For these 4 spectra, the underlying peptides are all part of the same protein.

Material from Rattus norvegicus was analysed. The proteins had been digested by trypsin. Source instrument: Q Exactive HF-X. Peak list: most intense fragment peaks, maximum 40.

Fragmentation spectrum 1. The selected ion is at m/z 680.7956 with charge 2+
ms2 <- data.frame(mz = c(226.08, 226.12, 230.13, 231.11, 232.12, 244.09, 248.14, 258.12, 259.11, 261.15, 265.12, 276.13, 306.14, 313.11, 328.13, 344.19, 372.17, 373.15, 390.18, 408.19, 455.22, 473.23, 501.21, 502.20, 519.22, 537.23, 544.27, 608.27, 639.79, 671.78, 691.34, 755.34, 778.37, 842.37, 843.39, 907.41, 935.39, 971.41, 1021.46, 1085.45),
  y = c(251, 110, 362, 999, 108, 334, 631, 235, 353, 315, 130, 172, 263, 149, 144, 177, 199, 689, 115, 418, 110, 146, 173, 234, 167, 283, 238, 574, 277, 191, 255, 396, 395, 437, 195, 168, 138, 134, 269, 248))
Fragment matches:
408.19  y3
537.23  y4
608.27  y5
755.34  y6
842.37  y7
971.41  y8
1085.45  y9
276.13  b2
390.18  b3
519.22  b4
344.19  y3-CH4SO
544.27  y5-CH4SO
691.34  y6-CH4SO
778.37  y7-CH4SO
907.41  y8-CH4SO
1021.46  y9-CH4SO
258.12  b2-H2O
259.11  b2-NH3
372.17  b3-H2O
373.15  b3-NH3
501.21  b4-H2O
502.20  b4-NH3
935.39  b8-H2O
248.14  a2
671.78  precursor-H2O++
226.08  internal NE-H2O
244.09  internal NE
Sequence: QFNESFAEM[+15.9949]NK
ID confidence: 99%

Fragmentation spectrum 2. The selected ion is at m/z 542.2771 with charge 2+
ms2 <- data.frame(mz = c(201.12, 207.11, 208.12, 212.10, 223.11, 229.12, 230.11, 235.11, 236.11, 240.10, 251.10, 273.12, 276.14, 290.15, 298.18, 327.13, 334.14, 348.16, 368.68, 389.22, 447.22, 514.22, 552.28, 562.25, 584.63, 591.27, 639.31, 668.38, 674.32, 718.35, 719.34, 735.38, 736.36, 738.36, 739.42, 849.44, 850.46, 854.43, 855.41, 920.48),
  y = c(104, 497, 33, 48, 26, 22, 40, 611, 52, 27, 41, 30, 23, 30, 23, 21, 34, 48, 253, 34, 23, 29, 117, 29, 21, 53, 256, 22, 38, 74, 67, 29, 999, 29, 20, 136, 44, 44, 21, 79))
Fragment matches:
290.15  y2
389.22  y3
552.28  y4
639.31  y5
736.36  y6
368.68  y6++
849.44  y7
920.48  y8
235.11  b2
273.12  y2-NH3
718.35  y6-H2O
719.34  y6-NH3
207.11  a2
562.25  internal PSYVD
Sequence: YALPSYVDR
ID confidence: 99%

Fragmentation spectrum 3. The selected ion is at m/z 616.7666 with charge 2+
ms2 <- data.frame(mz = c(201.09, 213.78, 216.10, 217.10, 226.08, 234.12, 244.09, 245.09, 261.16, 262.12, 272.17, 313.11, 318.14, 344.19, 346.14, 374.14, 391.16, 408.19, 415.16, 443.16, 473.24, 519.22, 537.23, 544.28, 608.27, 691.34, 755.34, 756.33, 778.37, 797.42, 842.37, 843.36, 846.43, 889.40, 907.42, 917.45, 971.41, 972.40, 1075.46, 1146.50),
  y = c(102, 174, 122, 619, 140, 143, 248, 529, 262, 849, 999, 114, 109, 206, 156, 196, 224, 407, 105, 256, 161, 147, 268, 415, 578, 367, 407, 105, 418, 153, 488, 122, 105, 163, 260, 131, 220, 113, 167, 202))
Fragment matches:
261.16  y2
408.19  y3
537.23  y4
608.27  y5
755.34  y6
842.37  y7
971.41  y8
262.12  b2
391.16  b3
344.19  y3-CH4SO
519.22  y4-H2O
691.34  y6-CH4SO
778.37  y7-CH4SO
907.42  y8-CH4SO
245.09  b2-NH3
374.14  b3-NH3
234.12  a2
226.08  internal NE-H2O
244.09  internal NE
Sequence: FNESFAEM[+15.9949]NK
ID confidence: 99%

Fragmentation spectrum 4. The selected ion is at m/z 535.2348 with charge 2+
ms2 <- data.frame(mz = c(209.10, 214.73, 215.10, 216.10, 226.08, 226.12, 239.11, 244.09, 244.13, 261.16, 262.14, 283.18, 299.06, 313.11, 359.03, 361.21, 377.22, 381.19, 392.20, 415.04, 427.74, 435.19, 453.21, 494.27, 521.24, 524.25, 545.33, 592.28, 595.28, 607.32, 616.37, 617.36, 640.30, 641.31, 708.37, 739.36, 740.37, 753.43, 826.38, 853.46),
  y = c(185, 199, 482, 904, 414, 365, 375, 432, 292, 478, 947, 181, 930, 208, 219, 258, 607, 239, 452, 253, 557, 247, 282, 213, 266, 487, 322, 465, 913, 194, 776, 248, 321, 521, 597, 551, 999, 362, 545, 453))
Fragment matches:
261.16  y2
392.20  y3
521.24  y4
592.28  y5
739.36  y6
826.38  y7
244.09  b2
244.13  y2-NH3
226.08  b2-H2O
313.11  b3-H2O
216.10  a2
435.19  internal ESFA
Sequence: NESFAEMNK
ID confidence: 99%

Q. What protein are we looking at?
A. Cytochrome c oxidase subunit 4 isoform 1, mitochondrial (Cox4i1, P10888).

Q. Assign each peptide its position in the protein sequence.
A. YALPSYVDR (33-41), QFNESFAEMNK (85-95), FNESFAEMNK (86-95), NESFAEMNK (87-95).

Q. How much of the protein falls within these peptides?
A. 20 of 169 residues, which is 12%.